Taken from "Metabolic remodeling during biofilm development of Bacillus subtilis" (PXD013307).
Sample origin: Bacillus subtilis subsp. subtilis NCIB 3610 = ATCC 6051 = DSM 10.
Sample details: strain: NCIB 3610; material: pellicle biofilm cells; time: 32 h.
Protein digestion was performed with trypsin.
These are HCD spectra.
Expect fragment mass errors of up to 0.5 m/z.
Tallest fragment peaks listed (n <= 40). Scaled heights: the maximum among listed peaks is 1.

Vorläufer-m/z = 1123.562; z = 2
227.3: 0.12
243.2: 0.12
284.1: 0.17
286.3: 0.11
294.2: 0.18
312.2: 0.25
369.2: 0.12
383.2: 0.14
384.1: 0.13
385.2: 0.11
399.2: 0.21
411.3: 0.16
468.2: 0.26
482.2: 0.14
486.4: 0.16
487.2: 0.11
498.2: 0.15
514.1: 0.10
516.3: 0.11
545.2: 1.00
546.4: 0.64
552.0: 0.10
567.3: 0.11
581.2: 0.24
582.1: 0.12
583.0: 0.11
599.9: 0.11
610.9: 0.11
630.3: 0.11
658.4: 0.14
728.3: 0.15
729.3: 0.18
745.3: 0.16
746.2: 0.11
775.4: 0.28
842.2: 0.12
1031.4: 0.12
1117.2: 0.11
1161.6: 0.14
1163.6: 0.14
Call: MADPTIVEEVMN[+0.9840]AVSIPVMAK
Assignment confidence: more likely than not
Other possibilities: none found
Measured neutral mass: 2245.109 Da
Peaks accounted for:
227.3: 0.12 unassigned
243.2: 0.12 unassigned
284.1: 0.17 unassigned
286.3: 0.11 unassigned
294.2: 0.18 unassigned
312.2: 0.25 unassigned
369.2: 0.12 unassigned
383.2: 0.14 unassigned
384.1: 0.13 unassigned
385.2: 0.11 unassigned
399.2: 0.21 unassigned
411.3: 0.16 unassigned
468.2: 0.26 unassigned
482.2: 0.14 unassigned
486.4: 0.16 unassigned
487.2: 0.11 unassigned
498.2: 0.15 b5-H2O
514.1: 0.10 unassigned
516.3: 0.11 unassigned
545.2: 1.00 y5
546.4: 0.64 unassigned
552.0: 0.10 unassigned
567.3: 0.11 unassigned
581.2: 0.24 y11 2+
582.1: 0.12 unassigned
583.0: 0.11 unassigned
599.9: 0.11 unassigned
610.9: 0.11 unassigned
630.3: 0.11 unassigned
658.4: 0.14 y6
728.3: 0.15 b7
729.3: 0.18 unassigned
745.3: 0.16 y7
746.2: 0.11 unassigned
775.4: 0.28 unassigned
842.2: 0.12 unassigned
1031.4: 0.12 unassigned
1117.2: 0.11 unassigned
1161.6: 0.14 y11
1163.6: 0.14 unassigned